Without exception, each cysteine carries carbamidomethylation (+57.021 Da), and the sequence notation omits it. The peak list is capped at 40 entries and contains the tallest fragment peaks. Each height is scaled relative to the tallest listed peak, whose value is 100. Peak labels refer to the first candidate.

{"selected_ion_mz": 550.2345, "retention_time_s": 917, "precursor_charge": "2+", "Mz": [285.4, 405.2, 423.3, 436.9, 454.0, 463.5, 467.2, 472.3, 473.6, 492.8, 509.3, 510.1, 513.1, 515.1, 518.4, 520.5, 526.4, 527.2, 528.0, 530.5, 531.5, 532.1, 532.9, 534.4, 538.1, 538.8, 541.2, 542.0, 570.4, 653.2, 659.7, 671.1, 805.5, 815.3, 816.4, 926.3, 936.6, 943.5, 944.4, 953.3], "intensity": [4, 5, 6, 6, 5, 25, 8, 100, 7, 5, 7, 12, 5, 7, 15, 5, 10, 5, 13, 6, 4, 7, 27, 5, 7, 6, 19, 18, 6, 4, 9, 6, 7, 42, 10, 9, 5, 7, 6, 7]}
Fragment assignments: 472.3 -> y(7)++, 815.3 -> y(6), 541.2 -> precursor-H2O++, 816.4 -> y(6) M+1, 926.3 -> y(7)-NH3, 943.5 -> y(7), 953.3 -> b(8), 423.3 -> y(3), 570.4 -> y(4), 405.2 -> y(3)-H2O, 285.4 -> b(3)
ID: GVQNMM(ox)EM(ox)K
Confidence: 0.95
Mods: oxidation on M6 and oxidation on M8; Formula: C42H74N12O16S3; Theoretical neutral mass: 1098.4508 Da; Precursor mass error: +3.3 ppm; Matched intensity: 46%; From protein: Elongation factor 2 (Tb10.70.2650, Q38BE4); Observed mass: 1098.454 Da; Order not shown by the fragments: G1-V2, N4-M5, E7-M8

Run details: The sample was obtained from Trypanosoma brucei. Proteolysis: trypsin. Acquisition details: instrument LTQ Orbitrap, fragmentation CID. Low-resolution MS/MS; allow 0.5 m/z on fragment masses.